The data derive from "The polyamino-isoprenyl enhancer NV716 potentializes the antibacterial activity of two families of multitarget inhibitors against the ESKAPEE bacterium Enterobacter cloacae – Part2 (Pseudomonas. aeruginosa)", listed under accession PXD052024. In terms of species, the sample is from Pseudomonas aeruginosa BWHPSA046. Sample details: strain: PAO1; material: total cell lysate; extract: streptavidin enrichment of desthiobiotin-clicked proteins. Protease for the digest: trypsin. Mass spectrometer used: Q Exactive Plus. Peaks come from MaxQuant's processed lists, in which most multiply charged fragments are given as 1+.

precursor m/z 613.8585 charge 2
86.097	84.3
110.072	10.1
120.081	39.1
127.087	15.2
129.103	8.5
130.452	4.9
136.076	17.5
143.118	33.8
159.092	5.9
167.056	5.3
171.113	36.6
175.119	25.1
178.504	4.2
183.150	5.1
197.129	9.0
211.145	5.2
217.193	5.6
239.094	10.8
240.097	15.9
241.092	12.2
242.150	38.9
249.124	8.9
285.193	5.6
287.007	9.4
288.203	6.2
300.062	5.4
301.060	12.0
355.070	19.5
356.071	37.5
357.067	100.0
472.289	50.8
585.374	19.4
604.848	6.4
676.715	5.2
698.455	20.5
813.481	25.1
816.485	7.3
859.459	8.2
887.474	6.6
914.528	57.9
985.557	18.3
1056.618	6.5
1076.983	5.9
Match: GLAATDLIPTVR [99%]
Mods: none
Precursor mass error: -0.5 ppm
Bonds covered: 8 of 11
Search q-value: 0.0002
Neutral mass: 1225.702 Da
Order not shown by the fragments: G1-L2, P9-V11
Labelled peaks:
  175.12 y1+
  472.29 y4+
  585.37 y5+
  698.46 y6+
  813.48 y7+
  914.53 y8+
  985.56 y9+
  1056.62 y10+
  171.11 b2+
  242.15 b3+
  143.12 a2+
  604.85 prec-H2O++
  183.15 internal IP-CO
  211.15 internal IP
  86.10 imm(L/I)